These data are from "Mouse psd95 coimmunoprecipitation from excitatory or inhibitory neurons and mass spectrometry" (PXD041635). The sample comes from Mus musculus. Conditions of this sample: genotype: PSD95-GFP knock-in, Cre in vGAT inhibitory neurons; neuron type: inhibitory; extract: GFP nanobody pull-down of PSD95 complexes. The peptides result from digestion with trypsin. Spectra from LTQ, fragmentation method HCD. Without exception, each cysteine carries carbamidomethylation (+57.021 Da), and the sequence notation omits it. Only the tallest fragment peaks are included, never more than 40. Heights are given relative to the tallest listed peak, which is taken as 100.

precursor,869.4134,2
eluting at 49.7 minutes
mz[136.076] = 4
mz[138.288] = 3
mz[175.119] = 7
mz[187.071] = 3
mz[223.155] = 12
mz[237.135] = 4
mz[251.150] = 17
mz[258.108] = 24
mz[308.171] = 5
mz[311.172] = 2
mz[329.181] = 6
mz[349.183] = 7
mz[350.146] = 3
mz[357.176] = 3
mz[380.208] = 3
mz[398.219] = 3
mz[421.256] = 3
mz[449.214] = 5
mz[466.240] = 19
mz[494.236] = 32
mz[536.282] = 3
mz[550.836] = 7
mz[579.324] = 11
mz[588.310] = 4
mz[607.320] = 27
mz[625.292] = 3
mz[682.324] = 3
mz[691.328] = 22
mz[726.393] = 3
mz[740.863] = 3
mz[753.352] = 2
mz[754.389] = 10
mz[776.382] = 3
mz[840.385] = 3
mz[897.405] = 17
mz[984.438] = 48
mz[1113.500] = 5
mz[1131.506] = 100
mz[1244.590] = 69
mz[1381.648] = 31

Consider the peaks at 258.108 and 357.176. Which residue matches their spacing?
Taking the difference yields 99.068, in agreement with valine (V), residue mass 99.068.

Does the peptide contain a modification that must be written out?
Negative.

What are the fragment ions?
{"175.119": "y1", "349.183": "y3", "625.292": "y5", "753.352": "y6", "840.385": "y7", "897.405": "y8", "984.438": "y9", "1131.506": "y10", "1244.590": "y11", "1381.648": "y12", "691.328": "y12++", "740.863": "y13++", "776.382": "y14++", "187.071": "b2", "258.108": "b3", "357.176": "b4", "494.236": "b5", "607.320": "b6", "754.389": "b7", "1113.500": "y10-H2O", "682.324": "y12-H2O++", "329.181": "a4", "466.240": "a5", "579.324": "a6", "726.393": "a7", "223.155": "internal HL-CO", "237.135": "internal VH", "251.150": "internal HL", "308.171": "internal AVH", "398.219": "internal HLF", "421.256": "internal AVHL"}

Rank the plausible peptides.
ADAVHLFSGSQFESSR
Reliability: secure, 99%
Alternative assignments: none